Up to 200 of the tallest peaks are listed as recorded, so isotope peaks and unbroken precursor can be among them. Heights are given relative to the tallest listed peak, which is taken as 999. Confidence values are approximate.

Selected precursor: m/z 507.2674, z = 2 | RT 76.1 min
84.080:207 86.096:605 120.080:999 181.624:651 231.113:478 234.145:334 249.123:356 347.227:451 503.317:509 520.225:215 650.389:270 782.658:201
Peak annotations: 234.145 -> y2 | 347.227 -> y3 | 503.317 -> y5 | 650.389 -> y6 | 249.123 -> a2 | 84.080 -> immonium K-17 | 86.096 -> immonium L/I | 120.080 -> immonium F
Leading candidate: EFSFGVISK
Match probability: 99%
Mods: none | Elemental formula: C48H72N10O14 | Calculated mass: 1012.5229 Da | Explained intensity: 71% | Cleavages seen: 4 of 8 | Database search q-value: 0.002 | Observed mass: 1012.520 Da | Cleavage: one end was not made by the enzyme | Order taken from the database: E1-S3, G5-V6, S8-K9

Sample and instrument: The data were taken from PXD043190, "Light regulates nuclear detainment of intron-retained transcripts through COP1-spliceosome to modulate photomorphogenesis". The sample was obtained from Arabidopsis thaliana. The sample: genotype: DCS2 overexpression (YFP tag); treatment: immunoprecipitation bait DCS2 (YFP tag). Peptides were generated by digestion with trypsin. Acquisition details: instrument Orbitrap Fusion, fragmentation HCD.